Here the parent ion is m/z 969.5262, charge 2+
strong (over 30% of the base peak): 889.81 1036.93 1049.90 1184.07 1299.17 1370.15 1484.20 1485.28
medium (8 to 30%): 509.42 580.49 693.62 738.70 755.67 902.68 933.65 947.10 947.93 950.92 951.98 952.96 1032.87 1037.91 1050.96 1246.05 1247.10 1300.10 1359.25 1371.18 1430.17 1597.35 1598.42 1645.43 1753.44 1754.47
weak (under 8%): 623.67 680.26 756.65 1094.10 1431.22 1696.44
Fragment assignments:
y5: 509.42
y6: 580.49
b6-17: 623.67
b12^2: 680.26
y7: 693.62
b7-17: 738.70
b7: 755.67
b7 iso1: 756.65
y9: 889.81
b8: 902.68
b9-17: 1032.87
y10: 1036.93
y10 iso1: 1037.91
b9: 1049.90
b9 iso1: 1050.96
y11: 1184.07
b11: 1246.05
b11 iso1: 1247.10
y12: 1299.17
y12 iso1: 1300.10
y13: 1370.15
y13 iso1: 1371.18
b13: 1430.17
b13 iso1: 1431.22
y14: 1484.20
y14 iso1: 1485.28
Candidate: (cam)-KGVINADFFPVLAGSAFK
Confidence: 55%
Alternative assignments: K(cam)GVINADFFPVLAGSAFK (confidence 5%); something unlisted (confidence 40%)
The doubt is over which residue is modified.

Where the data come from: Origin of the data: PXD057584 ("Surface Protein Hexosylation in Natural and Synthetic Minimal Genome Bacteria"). Species listed for the study: Mycoplasmoides genitalium G37 and Mycoplasma mycoides subsp. capri str. GM12. Conditions of this sample: strain: JCVI-Syn3A; material: membrane-enriched cell fraction; genotype: synthetic minimal genome; medium: SP4 medium with 3 mg/mL maltose; time: stationary phase; extract: trypsin/Lys-C digest, C18 cleanup. Proteolysis was carried out with trypsin. Instrument | LTQ Orbitrap Velos Pro. The fragment scans are low resolution (about ±0.5 m/z).